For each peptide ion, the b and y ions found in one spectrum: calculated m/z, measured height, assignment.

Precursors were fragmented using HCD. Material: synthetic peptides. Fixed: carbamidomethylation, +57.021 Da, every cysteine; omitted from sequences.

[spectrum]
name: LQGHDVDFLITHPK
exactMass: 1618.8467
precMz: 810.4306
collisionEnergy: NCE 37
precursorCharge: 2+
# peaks
#1 147.113   0.280 "y1+"
#2 242.150   0.160 "b2+"
#3 244.166   1.000 "y2+"
#4 381.224   0.300 "y3+"
#5 436.230   0.080 "b4+"
#6 482.272   0.150 "y4+"
#7 551.257   0.120 "b5+"
#8 650.326   0.140 "b6+"
#9 661.349   0.080 "y11++"
#10 765.353   0.180 "b7+"
#11 855.509   0.080 "y7+"
#12 912.421   0.270 "b8+"
#13 970.536   0.160 "y8+"
#14 1025.505   0.230 "b9+"
#15 1069.604   0.140 "y9+"
#16 1138.589   0.090 "b10+"
#17 1184.631   0.150 "y10+"
#18 1378.711   0.120 "y12+"

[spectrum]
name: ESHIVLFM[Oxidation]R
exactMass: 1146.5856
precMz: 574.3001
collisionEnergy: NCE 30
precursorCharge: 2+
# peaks
#1 175.119   0.060 "y1+"
#2 217.082   0.020 "b2+"
#3 322.154   0.050 "y2+"
#4 354.141   0.760 "b3+"
#5 466.263   0.750 "y7++"
#6 467.225   0.350 "b4+"
#7 469.223   0.200 "y3+"
#8 509.779   0.170 "y8++"
#9 566.293   0.160 "b5+"
#10 582.307   0.460 "y4+"
#11 679.377   0.040 "b6+"
#12 681.375   1.000 "y5+"
#13 794.459   0.510 "y6+"
#14 931.518   0.030 "y7+"

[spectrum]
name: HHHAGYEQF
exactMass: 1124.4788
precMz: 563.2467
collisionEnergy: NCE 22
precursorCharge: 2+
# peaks
#1 166.086   0.040 "y1+"
#2 275.125   0.090 "b2+"
#3 294.145   0.130 "y2+"
#4 412.184   0.030 "b3+"
#5 416.678   0.090 "b7++"
#6 423.187   0.020 "y3+"
#7 480.707   1.000 "b8++"
#8 483.221   0.050 "b4+"
#9 494.717   0.020 "y8++"
#10 540.243   0.060 "b5+"
#11 643.272   0.010 "y5+"
#12 703.306   0.090 "b6+"
#13 714.309   0.030 "y6+"
#14 832.349   0.280 "b7+"
#15 851.368   0.080 "y7+"
#16 960.407   0.040 "b8+"
#17 988.427   0.050 "y8+"

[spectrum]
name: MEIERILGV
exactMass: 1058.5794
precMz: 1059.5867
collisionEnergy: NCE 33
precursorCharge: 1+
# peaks
#1 261.090   0.843 "b2+"
#2 374.174   0.494 "b3+"
#3 503.217   0.292 "b4+"
#4 557.377   0.753 "y5+"
#5 659.318   0.966 "b5+"
#6 772.402   0.270 "b6+"
#7 799.504   1.000 "y7+"
#8 942.508   0.146 "b8+"

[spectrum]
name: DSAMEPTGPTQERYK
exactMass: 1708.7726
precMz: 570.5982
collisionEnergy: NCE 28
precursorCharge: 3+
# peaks
#1 147.113   0.100 "y1+"
#2 203.066   0.130 "b2+"
#3 274.103   0.080 "b3+"
#4 405.144   0.030 "b4+"
#5 489.754   0.060 "y8++"
#6 534.186   0.020 "b5+"
#7 540.278   0.070 "y9++"
#8 588.804   1.000 "y10++"
#9 653.325   0.270 "y11++"
#10 718.846   0.370 "y12++"
#11 754.364   0.300 "y13++"
#12 921.479   0.030 "y7+"
#13 978.500   0.030 "y8+"
#14 1176.601   0.030 "y10+"

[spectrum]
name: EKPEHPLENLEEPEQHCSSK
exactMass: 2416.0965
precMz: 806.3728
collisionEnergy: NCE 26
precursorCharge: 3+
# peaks
#1 481.208   0.071 "y4+"
#2 486.714   0.500 "y8++"
#3 551.235   0.143 "y9++"
#4 618.266   0.071 "y5+"
#5 621.299   0.143 "b5+"
#6 658.828   0.214 "b11++"
#7 723.349   0.357 "b12++"
#8 898.910   0.357 "y15++"
#9 967.439   0.143 "y16++"
#10 972.420   0.571 "y8+"
#11 1080.487   1.000 "y18++"
#12 1101.463   0.143 "y9+"
#13 1230.505   0.143 "y10+"

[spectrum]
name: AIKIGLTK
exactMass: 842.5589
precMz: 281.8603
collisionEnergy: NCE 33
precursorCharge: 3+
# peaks
#1 147.113   0.690 "y1+"
#2 185.128   0.130 "b2+"
#3 248.160   1.000 "y2+"
#4 361.245   0.160 "y3+"
#5 418.266   0.650 "y4+"
#6 483.329   0.050 "b5+"
#7 531.350   0.520 "y5+"
#8 659.445   0.200 "y6+"

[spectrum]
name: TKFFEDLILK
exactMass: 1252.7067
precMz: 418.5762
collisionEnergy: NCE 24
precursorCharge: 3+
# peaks
#1 147.113   0.530 "y1+"
#2 187.144   0.070 "y3++"
#3 230.150   0.210 "b2+"
#4 243.686   0.110 "y4++"
#5 260.197   0.870 "y2+"
#6 301.200   0.040 "y5++"
#7 327.168   0.140 "b5++"
#8 373.281   0.940 "y3+"
#9 377.218   0.140 "b3+"
#10 384.682   0.140 "b6++"
#11 439.255   0.020 "y7++"
#12 486.365   0.540 "y4+"
#13 512.789   0.050 "y8++"
#14 524.287   0.270 "b4+"
#15 576.837   0.300 "y9++"
#16 601.392   1.000 "y5+"
#17 653.329   0.120 "b5+"
#18 730.435   0.320 "y6+"
#19 768.356   0.640 "b6+"
#20 877.503   0.100 "y7+"
#21 881.440   0.250 "b7+"
#22 994.524   0.070 "b8+"
#23 1024.571   0.020 "y8+"